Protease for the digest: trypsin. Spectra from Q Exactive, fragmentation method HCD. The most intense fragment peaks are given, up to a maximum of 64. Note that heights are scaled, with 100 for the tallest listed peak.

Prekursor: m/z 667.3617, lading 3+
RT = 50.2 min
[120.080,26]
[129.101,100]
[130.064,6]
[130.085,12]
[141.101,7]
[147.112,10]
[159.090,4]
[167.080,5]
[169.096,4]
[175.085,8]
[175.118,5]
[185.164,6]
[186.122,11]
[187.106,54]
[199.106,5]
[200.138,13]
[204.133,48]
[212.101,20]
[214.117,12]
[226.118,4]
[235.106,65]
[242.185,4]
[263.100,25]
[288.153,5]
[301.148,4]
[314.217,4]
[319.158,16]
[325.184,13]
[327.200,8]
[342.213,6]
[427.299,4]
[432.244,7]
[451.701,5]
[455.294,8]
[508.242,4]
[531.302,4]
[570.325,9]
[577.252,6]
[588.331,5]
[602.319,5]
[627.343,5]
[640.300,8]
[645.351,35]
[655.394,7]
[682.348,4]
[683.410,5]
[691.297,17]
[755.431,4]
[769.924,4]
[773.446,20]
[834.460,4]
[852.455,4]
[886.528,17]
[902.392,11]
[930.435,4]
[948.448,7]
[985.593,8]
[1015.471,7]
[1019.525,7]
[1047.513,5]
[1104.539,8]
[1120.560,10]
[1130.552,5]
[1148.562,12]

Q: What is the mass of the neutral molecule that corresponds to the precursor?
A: Applying (m/z − 1.00728) × 3 yields 1999.063 Da.

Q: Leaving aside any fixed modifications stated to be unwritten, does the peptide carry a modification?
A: None to report.

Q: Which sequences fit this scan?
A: DFAKDNPNLVIKGGVLDGK (confidence 99%)

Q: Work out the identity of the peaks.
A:
mz,ion
147.112,y1
204.133,y2
319.158,y3
432.244,y4
588.331,y6
645.351,y7
773.446,y8
886.528,y9
985.593,y10
655.394,y13++
769.924,y15++
263.100,b2
577.252,b5
691.297,b6
902.392,b8
451.701,b8++
1015.471,b9
508.242,b9++
129.101,y1-H2O
130.085,y1-NH3
186.122,y2-H2O
187.106,y2-NH3
301.148,y3-H2O
570.325,y6-H2O
627.343,y7-H2O
755.431,y8-H2O
235.106,a2
200.138,internal-AK
212.101,internal-NP
214.117,internal-GGV
242.185,internal-IK
325.184,internal-PNL
327.200,internal-NLV
342.213,internal-KGGV
120.080,Imm-F